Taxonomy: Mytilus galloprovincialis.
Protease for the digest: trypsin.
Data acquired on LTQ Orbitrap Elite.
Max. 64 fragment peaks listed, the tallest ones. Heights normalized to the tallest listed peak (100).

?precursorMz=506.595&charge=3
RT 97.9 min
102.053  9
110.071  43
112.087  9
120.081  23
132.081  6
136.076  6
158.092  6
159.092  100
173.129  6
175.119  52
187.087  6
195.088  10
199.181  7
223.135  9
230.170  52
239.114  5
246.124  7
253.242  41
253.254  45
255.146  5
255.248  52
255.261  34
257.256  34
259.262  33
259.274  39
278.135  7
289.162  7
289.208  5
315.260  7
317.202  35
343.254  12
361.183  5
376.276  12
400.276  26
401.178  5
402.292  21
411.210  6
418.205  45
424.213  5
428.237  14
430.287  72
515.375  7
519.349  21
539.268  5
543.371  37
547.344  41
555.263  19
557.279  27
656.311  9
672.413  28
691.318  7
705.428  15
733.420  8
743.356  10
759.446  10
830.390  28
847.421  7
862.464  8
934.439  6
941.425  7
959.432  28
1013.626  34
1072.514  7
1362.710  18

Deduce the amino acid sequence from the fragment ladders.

Neutral precursor mass: 1516.763 Da, from m/z 506.595 at charge 3+.

y ions: C-terminus first, starting mass water plus a proton (19.018):
y1 175.119: +156.101 = R
y? 361.183: +186.064 = a gap that may be W, or A + D, or E + G (this step gives no order)
y? 418.205: +57.022 = G
y? 555.263: +137.058 = H
y? 656.311: +101.048 = T
From: last y ion; to: whole peptide (MH+); difference: 861.46 = an open gap

b series, reading in from the N-terminus, initial value a proton (1.007):
b1 343.254: +342.247 = L/I with the terminal +229.16
b2 400.276: +57.022 = G
b3 547.344: +147.068 = F
b4 733.420: +186.076 = W
b5 862.464: +129.044 = E

These singly charged ions give only part of the sequence: [+229.1629]-LGFWETHG<gap 186.064>R. Read L as L or I.

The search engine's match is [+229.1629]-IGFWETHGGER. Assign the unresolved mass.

GE accounts for the 186.064 gap (calc. 186.064).
Calculated mass 1516.763 Da; observed 1516.763 Da.

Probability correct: 99%
Interpreted peaks:
| m/z | ion |
|---|---|
| 159.092 | imm W |
| 230.170 | tag ion |
| 175.119 | y1+ |
| 418.205 | y4+ |
| 110.071 | imm H |
| 547.344 | b3+ |
| 400.276 | b2+ |
| 120.081 | imm F |
| 519.349 | a3+ |
| 555.263 | y5+ |
| 705.428 | a4+ |
| 343.254 | b1+ |
| 656.311 | y6+ |
| 112.087 | imm R-NH3 |
| 733.420 | b4+ |
| 862.464 | b5+ |
| 315.260 | a1+ |
| 278.135 | y5++ |
| 158.092 | y1-NH3+ |
| 361.183 | y3+ |
| 401.178 | y4-NH3+ |
Likely co-fragmented peptide: [+229.1629]-SLIESWENRR (3+), giving b2+ 430.287, b3+ 543.371, b4+ 672.413, b5+ 759.446, y6+ 847.421